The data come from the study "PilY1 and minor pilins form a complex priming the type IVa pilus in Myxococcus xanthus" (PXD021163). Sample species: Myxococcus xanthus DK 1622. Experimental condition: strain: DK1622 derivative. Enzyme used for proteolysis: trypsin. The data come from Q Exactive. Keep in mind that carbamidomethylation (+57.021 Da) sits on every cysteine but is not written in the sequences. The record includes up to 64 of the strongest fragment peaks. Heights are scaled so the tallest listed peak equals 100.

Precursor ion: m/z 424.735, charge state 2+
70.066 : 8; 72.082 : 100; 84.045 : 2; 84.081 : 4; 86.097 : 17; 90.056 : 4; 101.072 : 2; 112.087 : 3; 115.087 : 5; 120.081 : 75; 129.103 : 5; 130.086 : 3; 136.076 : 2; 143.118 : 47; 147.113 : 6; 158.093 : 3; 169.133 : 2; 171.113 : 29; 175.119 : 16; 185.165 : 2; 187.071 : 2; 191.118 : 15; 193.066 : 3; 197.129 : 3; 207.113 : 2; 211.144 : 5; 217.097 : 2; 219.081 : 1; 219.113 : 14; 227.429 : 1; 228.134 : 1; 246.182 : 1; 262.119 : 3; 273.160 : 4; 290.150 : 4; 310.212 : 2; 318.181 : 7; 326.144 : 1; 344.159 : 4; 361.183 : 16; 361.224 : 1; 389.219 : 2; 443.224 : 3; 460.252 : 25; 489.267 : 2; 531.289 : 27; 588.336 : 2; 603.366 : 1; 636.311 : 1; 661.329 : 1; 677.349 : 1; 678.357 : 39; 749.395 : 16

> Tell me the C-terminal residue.
Arginine, i.e. R.

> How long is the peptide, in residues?
Peptide length = 8 residues.

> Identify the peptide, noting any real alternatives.
1. VAFAVGER (confidence 99%)

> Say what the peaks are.
y1+	175.12
y3+	361.18
y4+	460.25
y5+	531.29
y6+	678.36
y7+	749.40
b2+	171.11
b3+	318.18
b4+	389.22
y1-NH3+	158.09
y3-NH3+	344.16
y4-NH3+	443.22
y6-NH3+	661.33
a2+	143.12
a4+	361.22
int(GE)	187.07
int(AF-CO)	191.12
int(AF)	219.11
int(AVG)	228.13
int(AFA)	290.15
immonium V	72.08
immonium E-H2O	84.05
immonium R-NH3	112.09
immonium F	120.08

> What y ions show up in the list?
y1, y3, y4, y5, y6 and y7.

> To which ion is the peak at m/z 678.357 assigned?
The peak at m/z 678.357 is the ion y6+, which here means the last 6 residues (FAVGER), charge 1+.

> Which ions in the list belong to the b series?
b2, b3 and b4.